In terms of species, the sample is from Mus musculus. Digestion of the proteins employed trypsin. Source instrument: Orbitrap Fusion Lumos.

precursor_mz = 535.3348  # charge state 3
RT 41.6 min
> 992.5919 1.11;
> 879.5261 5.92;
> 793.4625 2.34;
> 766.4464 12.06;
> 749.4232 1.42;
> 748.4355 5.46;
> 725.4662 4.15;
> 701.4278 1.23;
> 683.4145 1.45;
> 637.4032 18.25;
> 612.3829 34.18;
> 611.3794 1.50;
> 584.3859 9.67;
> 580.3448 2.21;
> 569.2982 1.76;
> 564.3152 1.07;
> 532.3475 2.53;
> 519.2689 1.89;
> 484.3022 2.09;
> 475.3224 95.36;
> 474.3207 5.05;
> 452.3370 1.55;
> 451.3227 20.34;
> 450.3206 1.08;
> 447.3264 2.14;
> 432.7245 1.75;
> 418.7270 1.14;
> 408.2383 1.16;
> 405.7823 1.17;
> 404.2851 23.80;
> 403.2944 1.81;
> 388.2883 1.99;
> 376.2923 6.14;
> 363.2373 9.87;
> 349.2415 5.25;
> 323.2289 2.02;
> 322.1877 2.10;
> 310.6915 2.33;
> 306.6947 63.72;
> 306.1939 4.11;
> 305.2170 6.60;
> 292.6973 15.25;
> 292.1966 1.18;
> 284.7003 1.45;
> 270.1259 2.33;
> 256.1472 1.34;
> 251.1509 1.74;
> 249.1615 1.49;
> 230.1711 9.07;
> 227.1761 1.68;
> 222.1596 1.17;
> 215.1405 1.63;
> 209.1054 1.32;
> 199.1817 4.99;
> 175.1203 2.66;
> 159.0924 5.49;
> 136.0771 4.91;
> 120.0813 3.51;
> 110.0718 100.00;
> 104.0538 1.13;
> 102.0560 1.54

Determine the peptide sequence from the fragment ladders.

Precursor m/z 535.3348 at 3+ works out to 1602.983 Da neutral mass.

y series from the C-terminal end, starting value H2O + H+ (19.018):
y1 451.3227: +432.3049 = K(+304.21)
y2 637.4032: +186.0805 = W
y3 766.4464: +129.0432 = E
y4 879.5261: +113.0797 = L/I
End of the y ladder to MH+: 724.46 = an unresolved gap

b series, read from the N-terminus, starting from a proton (1.007):
b1 404.2851: +403.2778 = V with the terminal +304.21
b2 475.3224: +71.0373 = A
b3 612.3829: +137.0605 = H
b4 725.4662: +113.0833 = L/I

The peptide assignment is [+304.2071]-VAHLIEWK[+304.2071], for which the calculated mass is 1602.974 Da. The steps do not tell L from I, so the letters chosen there are not shown by the ladders.

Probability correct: 0.99
Explained peaks:
mz,ion
451.32,y1
637.40,y2
766.45,y3
879.53,y4
404.29,b1
475.32,b2
612.38,b3
306.69,b3++
725.47,b4
363.24,b4++
484.30,b6++
310.69,y2-NH3++
748.44,y3-H2O
749.42,y3-NH3
376.29,a1
447.33,a2
584.39,a3
199.18,internal LI-CO
209.11,internal AH
227.18,internal LI
251.15,internal HL
322.19,internal AHL
102.06,immonium E
110.07,immonium H
159.09,immonium W
305.22,cleaved tag